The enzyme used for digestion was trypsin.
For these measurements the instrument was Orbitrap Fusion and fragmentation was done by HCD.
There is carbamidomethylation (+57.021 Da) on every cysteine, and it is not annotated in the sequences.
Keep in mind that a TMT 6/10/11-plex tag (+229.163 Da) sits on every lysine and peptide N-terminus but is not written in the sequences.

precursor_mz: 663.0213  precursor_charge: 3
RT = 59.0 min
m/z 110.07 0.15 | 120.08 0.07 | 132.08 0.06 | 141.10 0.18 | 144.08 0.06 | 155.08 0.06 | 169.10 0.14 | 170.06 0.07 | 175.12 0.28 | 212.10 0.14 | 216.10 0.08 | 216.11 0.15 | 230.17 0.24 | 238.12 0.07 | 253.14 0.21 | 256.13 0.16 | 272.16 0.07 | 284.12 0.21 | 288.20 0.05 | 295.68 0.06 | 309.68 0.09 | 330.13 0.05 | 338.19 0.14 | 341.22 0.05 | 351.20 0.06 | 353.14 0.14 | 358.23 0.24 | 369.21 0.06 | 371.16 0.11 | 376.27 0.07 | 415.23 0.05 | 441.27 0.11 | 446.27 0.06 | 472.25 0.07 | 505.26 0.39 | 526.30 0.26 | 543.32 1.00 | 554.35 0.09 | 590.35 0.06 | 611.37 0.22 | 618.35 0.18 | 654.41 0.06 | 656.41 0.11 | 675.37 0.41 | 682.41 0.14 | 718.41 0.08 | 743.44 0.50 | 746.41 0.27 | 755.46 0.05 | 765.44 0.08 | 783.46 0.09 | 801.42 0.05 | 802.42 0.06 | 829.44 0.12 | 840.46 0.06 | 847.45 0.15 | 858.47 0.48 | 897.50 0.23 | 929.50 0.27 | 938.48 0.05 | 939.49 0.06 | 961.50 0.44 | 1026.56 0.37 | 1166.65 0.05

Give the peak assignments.
543.32: y5; 743.44: y7; 858.47: y8; 961.50: b7; 675.37: b4; 505.26: b2; 1026.56: y10; 175.12: y1; 929.50: y9; 746.41: b5; 526.30: y5-NH3; 358.23: b1; 230.17: whole tag; 897.50: b7-CH4SO; 611.37: b4-CH4SO; 284.12: PAD internal; 141.10: PA-CO internal; 618.35: b3; 256.13: PGT internal; 847.45: b6; 169.10: PA internal; 682.41: b5-CH4SO; 212.10: NP internal; 829.44: b6-H2O; 656.41: y6; 371.16: PADS internal; 441.27: b2-CH4SO; 554.35: b3-CH4SO; 783.46: b6-CH4SO; 718.41: a5; 216.10: TN internal; 272.16: y5 2+; 238.12: PGT-H2O internal; 590.35: a3; 369.21: LPGT internal; 840.46: y8-H2O; 155.08: PG internal; 446.27: y4; 288.20: y2

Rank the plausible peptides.
QM[Oxidation]LGATNPADSLPGTIR
Certainty: very strong

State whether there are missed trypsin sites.
It has none.